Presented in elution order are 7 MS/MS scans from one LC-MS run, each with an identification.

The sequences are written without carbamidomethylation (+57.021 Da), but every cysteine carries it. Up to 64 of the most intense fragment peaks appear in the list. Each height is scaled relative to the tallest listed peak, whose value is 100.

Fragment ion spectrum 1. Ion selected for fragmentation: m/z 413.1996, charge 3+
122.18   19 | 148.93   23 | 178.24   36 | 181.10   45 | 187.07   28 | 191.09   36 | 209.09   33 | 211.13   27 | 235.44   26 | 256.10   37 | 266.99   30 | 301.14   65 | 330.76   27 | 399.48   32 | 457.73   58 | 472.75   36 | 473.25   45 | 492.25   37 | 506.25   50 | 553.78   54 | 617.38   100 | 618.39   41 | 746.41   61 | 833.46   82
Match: MSGESESNLRK
Match confidence: high, 90%
Ion assignments:
122.18   19 [n/a] | 148.93   23 [n/a] | 178.24   36 [n/a] | 181.10   45 [n/a] | 187.07   28 [n/a] | 191.09   36 [a2] | 209.09   33 [n/a] | 211.13   27 [n/a] | 235.44   26 [n/a] | 256.10   37 [n/a] | 266.99   30 [n/a] | 301.14   65 [n/a] | 330.76   27 [n/a] | 399.48   32 [n/a] | 457.73   58 [n/a] | 472.75   36 [y8-H2O++] | 473.25   45 [n/a] | 492.25   37 [n/a] | 506.25   50 [n/a] | 553.78   54 [y10++] | 617.38   100 [y5] | 618.39   41 [n/a] | 746.41   61 [y6] | 833.46   82 [y7]

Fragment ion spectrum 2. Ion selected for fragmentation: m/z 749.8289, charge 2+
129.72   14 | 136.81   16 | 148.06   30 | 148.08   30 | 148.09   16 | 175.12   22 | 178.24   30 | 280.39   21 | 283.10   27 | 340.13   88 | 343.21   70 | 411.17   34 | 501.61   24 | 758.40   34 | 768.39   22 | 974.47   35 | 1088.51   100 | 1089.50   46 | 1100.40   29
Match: (-17.03)-QGGGGAGGSEEQSAPAR
Match confidence: high, 90%
Ion assignments:
129.72   14 [n/a] | 136.81   16 [n/a] | 148.06   30 [n/a] | 148.08   30 [n/a] | 148.09   16 [n/a] | 175.12   22 [y1] | 178.24   30 [n/a] | 280.39   21 [n/a] | 283.10   27 [b4] | 340.13   88 [b5] | 343.21   70 [y3] | 411.17   34 [b6] | 501.61   24 [n/a] | 758.40   34 [y7] | 768.39   22 [n/a] | 974.47   35 [y9] | 1088.51   100 [y11] | 1089.50   46 [n/a] | 1100.40   29 [n/a]

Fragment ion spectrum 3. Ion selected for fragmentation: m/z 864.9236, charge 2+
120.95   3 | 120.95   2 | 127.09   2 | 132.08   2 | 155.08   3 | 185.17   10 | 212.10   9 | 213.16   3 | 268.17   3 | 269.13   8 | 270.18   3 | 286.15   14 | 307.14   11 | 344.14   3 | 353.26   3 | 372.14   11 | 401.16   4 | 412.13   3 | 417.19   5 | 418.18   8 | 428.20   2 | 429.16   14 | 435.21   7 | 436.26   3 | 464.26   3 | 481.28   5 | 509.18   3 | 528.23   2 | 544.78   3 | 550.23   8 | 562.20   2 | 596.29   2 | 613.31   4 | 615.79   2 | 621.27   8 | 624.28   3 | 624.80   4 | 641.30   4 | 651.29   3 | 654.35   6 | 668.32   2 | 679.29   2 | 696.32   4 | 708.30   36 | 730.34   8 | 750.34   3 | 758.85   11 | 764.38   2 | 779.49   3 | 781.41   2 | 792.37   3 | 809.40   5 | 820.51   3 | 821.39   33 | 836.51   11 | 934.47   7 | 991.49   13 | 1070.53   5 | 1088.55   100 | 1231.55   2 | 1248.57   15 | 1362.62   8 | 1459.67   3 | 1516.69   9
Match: LVGPNCPGIISADQCK
Match confidence: very high, 99%
Ion assignments:
120.95   3 [n/a] | 120.95   2 [n/a] | 127.09   2 [int(GP-CO)] | 132.08   2 [n/a] | 155.08   3 [int(GP)] | 185.17   10 [a2] | 212.10   9 [int(PN)] | 213.16   3 [b2] | 268.17   3 [int(PGI)] | 269.13   8 [int(GPN)] | 270.18   3 [b3] | 286.15   14 [n/a] | 307.14   11 [y2] | 344.14   3 [n/a] | 353.26   3 [n/a] | 372.14   11 [int(PNC)] | 401.16   4 [n/a] | 412.13   3 [n/a] | 417.19   5 [y3-H2O] | 418.18   8 [y3-NH3] | 428.20   2 [int(CPGI)] | 429.16   14 [int(GPNC)] | 435.21   7 [y3] | 436.26   3 [n/a] | 464.26   3 [b5-NH3] | 481.28   5 [b5] | 509.18   3 [n/a] | 528.23   2 [n/a] | 544.78   3 [y10++] | 550.23   8 [y4] | 562.20   2 [n/a] | 596.29   2 [n/a] | 613.31   4 [a6] | 615.79   2 [y11-H2O++] | 621.27   8 [y5] | 624.28   3 [b6-NH3] | 624.80   4 [y11++] | 641.30   4 [b6] | 651.29   3 [n/a] | 654.35   6 [n/a] | 668.32   2 [n/a] | 679.29   2 [n/a] | 696.32   4 [n/a] | 708.30   36 [y6] | 730.34   8 [y13++] | 750.34   3 [y14-NH3++] | 758.85   11 [y14++] | 764.38   2 [n/a] | 779.49   3 [n/a] | 781.41   2 [n/a] | 792.37   3 [n/a] | 809.40   5 [n/a] | 820.51   3 [n/a] | 821.39   33 [y7] | 836.51   11 [n/a] | 934.47   7 [y8] | 991.49   13 [y9] | 1070.53   5 [y10-H2O] | 1088.55   100 [y10] | 1231.55   2 [y11-NH3] | 1248.57   15 [y11] | 1362.62   8 [y12] | 1459.67   3 [y13] | 1516.69   9 [y14]

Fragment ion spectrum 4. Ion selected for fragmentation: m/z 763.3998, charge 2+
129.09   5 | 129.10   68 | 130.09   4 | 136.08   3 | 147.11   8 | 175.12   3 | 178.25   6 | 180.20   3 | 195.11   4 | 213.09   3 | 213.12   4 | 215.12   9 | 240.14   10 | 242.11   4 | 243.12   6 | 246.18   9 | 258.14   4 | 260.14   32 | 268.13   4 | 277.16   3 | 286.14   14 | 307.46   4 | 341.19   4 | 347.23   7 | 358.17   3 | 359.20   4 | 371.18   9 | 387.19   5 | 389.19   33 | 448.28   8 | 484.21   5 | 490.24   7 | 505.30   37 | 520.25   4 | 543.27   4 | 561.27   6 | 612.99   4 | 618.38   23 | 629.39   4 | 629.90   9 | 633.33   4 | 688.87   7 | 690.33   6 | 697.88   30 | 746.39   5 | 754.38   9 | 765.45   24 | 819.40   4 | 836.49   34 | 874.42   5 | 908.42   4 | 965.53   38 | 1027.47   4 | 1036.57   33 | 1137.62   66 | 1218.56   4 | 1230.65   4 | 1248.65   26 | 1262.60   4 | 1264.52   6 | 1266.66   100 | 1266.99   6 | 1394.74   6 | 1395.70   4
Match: MKETAEAFLGTTVK
Match confidence: very high, 99%
Ion assignments:
129.09   5 [n/a] | 129.10   68 [y1-H2O] | 130.09   4 [y1-NH3] | 136.08   3 [n/a] | 147.11   8 [y1] | 175.12   3 [n/a] | 178.25   6 [n/a] | 180.20   3 [n/a] | 195.11   4 [n/a] | 213.09   3 [n/a] | 213.12   4 [n/a] | 215.12   9 [n/a] | 240.14   10 [int(KE-H2O)] | 242.11   4 [n/a] | 243.12   6 [b2-NH3] | 246.18   9 [y2] | 258.14   4 [int(KE)] | 260.14   32 [b2] | 268.13   4 [n/a] | 277.16   3 [n/a] | 286.14   14 [n/a] | 307.46   4 [n/a] | 341.19   4 [n/a] | 347.23   7 [y3] | 358.17   3 [n/a] | 359.20   4 [n/a] | 371.18   9 [b3-H2O] | 387.19   5 [n/a] | 389.19   33 [b3] | 448.28   8 [y4] | 484.21   5 [n/a] | 490.24   7 [b4] | 505.30   37 [y5] | 520.25   4 [n/a] | 543.27   4 [n/a] | 561.27   6 [b5] | 612.99   4 [n/a] | 618.38   23 [y6] | 629.39   4 [n/a] | 629.90   9 [n/a] | 633.33   4 [n/a] | 688.87   7 [y13-H2O++] | 690.33   6 [n/a] | 697.88   30 [y13++] | 746.39   5 [n/a] | 754.38   9 [n/a] | 765.45   24 [y7] | 819.40   4 [n/a] | 836.49   34 [y8] | 874.42   5 [n/a] | 908.42   4 [b8] | 965.53   38 [y9] | 1027.47   4 [n/a] | 1036.57   33 [y10] | 1137.62   66 [y11] | 1218.56   4 [n/a] | 1230.65   4 [n/a] | 1248.65   26 [y12-H2O] | 1262.60   4 [n/a] | 1264.52   6 [n/a] | 1266.66   100 [y12] | 1266.99   6 [n/a] | 1394.74   6 [n/a] | 1395.70   4 [n/a]

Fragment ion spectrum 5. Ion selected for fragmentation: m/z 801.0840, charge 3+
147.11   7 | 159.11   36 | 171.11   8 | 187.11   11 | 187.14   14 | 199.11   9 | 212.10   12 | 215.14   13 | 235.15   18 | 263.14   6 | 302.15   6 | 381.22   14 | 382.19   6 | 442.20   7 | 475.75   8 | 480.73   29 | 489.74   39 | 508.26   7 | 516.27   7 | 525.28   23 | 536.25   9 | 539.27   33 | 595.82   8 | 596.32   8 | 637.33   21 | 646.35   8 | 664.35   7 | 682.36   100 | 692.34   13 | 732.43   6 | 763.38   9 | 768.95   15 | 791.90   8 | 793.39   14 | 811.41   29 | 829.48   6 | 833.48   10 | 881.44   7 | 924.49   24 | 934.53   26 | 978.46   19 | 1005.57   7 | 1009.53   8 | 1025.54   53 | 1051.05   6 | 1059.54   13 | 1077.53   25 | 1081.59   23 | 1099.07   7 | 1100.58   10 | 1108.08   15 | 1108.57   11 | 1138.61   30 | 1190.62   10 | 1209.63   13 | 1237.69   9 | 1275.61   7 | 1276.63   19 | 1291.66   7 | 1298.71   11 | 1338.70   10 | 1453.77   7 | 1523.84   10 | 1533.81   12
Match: SVPTGGELHASQVLTIEPGFYAK
Match confidence: high, 95%
Ion assignments:
147.11   7 [y1] | 159.11   36 [a2] | 171.11   8 [n/a] | 187.11   11 [b2] | 187.14   14 [n/a] | 199.11   9 [n/a] | 212.10   12 [n/a] | 215.14   13 [n/a] | 235.15   18 [n/a] | 263.14   6 [n/a] | 302.15   6 [int(PGF)] | 381.22   14 [y3] | 382.19   6 [n/a] | 442.20   7 [int(PTGGE)] | 475.75   8 [n/a] | 480.73   29 [n/a] | 489.74   39 [n/a] | 508.26   7 [n/a] | 516.27   7 [n/a] | 525.28   23 [n/a] | 536.25   9 [int(PGFYA)] | 539.27   33 [n/a] | 595.82   8 [n/a] | 596.32   8 [n/a] | 637.33   21 [n/a] | 646.35   8 [n/a] | 664.35   7 [n/a] | 682.36   100 [y6] | 692.34   13 [n/a] | 732.43   6 [n/a] | 763.38   9 [n/a] | 768.95   15 [n/a] | 791.90   8 [n/a] | 793.39   14 [y7-H2O] | 811.41   29 [y7] | 829.48   6 [n/a] | 833.48   10 [n/a] | 881.44   7 [n/a] | 924.49   24 [y8] | 934.53   26 [n/a] | 978.46   19 [n/a] | 1005.57   7 [n/a] | 1009.53   8 [n/a] | 1025.54   53 [y9] | 1051.05   6 [y20-NH3++] | 1059.54   13 [y20++] | 1077.53   25 [n/a] | 1081.59   23 [n/a] | 1099.07   7 [y21-H2O++] | 1100.58   10 [n/a] | 1108.08   15 [y21++] | 1108.57   11 [n/a] | 1138.61   30 [y10] | 1190.62   10 [n/a] | 1209.63   13 [n/a] | 1237.69   9 [y11] | 1275.61   7 [n/a] | 1276.63   19 [n/a] | 1291.66   7 [n/a] | 1298.71   11 [n/a] | 1338.70   10 [n/a] | 1453.77   7 [n/a] | 1523.84   10 [y14] | 1533.81   12 [n/a]

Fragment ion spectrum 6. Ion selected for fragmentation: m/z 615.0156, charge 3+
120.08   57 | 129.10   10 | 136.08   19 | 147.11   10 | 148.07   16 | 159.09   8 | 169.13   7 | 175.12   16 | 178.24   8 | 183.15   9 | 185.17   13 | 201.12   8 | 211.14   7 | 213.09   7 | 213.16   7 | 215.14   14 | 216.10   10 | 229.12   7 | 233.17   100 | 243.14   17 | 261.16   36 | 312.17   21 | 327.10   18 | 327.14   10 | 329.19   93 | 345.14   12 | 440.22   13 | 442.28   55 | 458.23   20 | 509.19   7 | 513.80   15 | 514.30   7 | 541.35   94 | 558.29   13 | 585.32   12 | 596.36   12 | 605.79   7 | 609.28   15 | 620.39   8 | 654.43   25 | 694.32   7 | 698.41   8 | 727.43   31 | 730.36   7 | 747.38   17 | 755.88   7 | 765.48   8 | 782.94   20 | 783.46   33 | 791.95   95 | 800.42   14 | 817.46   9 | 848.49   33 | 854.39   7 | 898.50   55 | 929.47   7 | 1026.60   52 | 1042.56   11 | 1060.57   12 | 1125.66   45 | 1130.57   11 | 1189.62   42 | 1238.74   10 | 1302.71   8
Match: FLESQIVKDEIVIPGR
Match confidence: very high, 99%
Ion assignments:
120.08   57 [imm(F)] | 129.10   10 [n/a] | 136.08   19 [n/a] | 147.11   10 [n/a] | 148.07   16 [n/a] | 159.09   8 [n/a] | 169.13   7 [n/a] | 175.12   16 [y1] | 178.24   8 [n/a] | 183.15   9 [int(IP-CO)] | 185.17   13 [int(IV-CO)] | 201.12   8 [n/a] | 211.14   7 [int(IP)] | 213.09   7 [n/a] | 213.16   7 [int(IV)] | 215.14   14 [int(LE-CO)] | 216.10   10 [int(SQ)] | 229.12   7 [n/a] | 233.17   100 [a2] | 243.14   17 [int(LE)] | 261.16   36 [b2] | 312.17   21 [y3-NH3] | 327.10   18 [n/a] | 327.14   10 [n/a] | 329.19   93 [y3] | 345.14   12 [int(ESQ)] | 440.22   13 [n/a] | 442.28   55 [y4] | 458.23   20 [int(LESQ)] | 509.19   7 [n/a] | 513.80   15 [y9++] | 514.30   7 [n/a] | 541.35   94 [y5] | 558.29   13 [n/a] | 585.32   12 [n/a] | 596.36   12 [n/a] | 605.79   7 [n/a] | 609.28   15 [n/a] | 620.39   8 [n/a] | 654.43   25 [y6] | 694.32   7 [n/a] | 698.41   8 [n/a] | 727.43   31 [y13++] | 730.36   7 [n/a] | 747.38   17 [n/a] | 755.88   7 [n/a] | 765.48   8 [n/a] | 782.94   20 [y14-H2O++] | 783.46   33 [n/a] | 791.95   95 [y14++] | 800.42   14 [b7-NH3] | 817.46   9 [b7] | 848.49   33 [y15++] | 854.39   7 [n/a] | 898.50   55 [y8] | 929.47   7 [n/a] | 1026.60   52 [y9] | 1042.56   11 [b9-H2O] | 1060.57   12 [b9] | 1125.66   45 [y10] | 1130.57   11 [n/a] | 1189.62   42 [b10] | 1238.74   10 [y11] | 1302.71   8 [b11]

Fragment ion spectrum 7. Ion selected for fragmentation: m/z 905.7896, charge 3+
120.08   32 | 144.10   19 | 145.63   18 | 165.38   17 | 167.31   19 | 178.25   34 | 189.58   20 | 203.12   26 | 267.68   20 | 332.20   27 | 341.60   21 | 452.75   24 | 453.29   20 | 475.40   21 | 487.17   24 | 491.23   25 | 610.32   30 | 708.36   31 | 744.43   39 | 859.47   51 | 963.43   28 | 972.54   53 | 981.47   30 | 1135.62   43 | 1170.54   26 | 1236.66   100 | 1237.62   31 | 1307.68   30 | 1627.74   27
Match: EGHTIGIGDTIADQATYLDIQNTIR
Match confidence: high, 90%
Ion assignments:
120.08   32 [n/a] | 144.10   19 [n/a] | 145.63   18 [n/a] | 165.38   17 [n/a] | 167.31   19 [n/a] | 178.25   34 [n/a] | 189.58   20 [n/a] | 203.12   26 [n/a] | 267.68   20 [n/a] | 332.20   27 [n/a] | 341.60   21 [n/a] | 452.75   24 [n/a] | 453.29   20 [n/a] | 475.40   21 [n/a] | 487.17   24 [n/a] | 491.23   25 [b10++] | 610.32   30 [y10-NH3++] | 708.36   31 [b7] | 744.43   39 [y6] | 859.47   51 [y7] | 963.43   28 [n/a] | 972.54   53 [y8] | 981.47   30 [b10] | 1135.62   43 [y9] | 1170.54   26 [n/a] | 1236.66   100 [y10] | 1237.62   31 [n/a] | 1307.68   30 [y11] | 1627.74   27 [n/a]

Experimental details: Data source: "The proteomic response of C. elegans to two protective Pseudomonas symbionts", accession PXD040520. Source species: Caenorhabditis elegans. About 1,500 worms per replicate were lysed with SDS/guanidinium buffer, sonicated with glass beads, reduced, alkylated and digested by SP3. Label-free DDA HCD nanoLC-MS/MS used a 2 h gradient on a 50 cm C18 column with an Orbitrap Fusion Lumos. Recorded for this sample: material: whole body; genotype: wild type; treatment: Pseudomonas lurida MYb11; time: 12 h post L4 (young adult); medium: peptone-free medium plates. Enzymatic digestion was performed using trypsin. Measured on Orbitrap Fusion Lumos (HCD).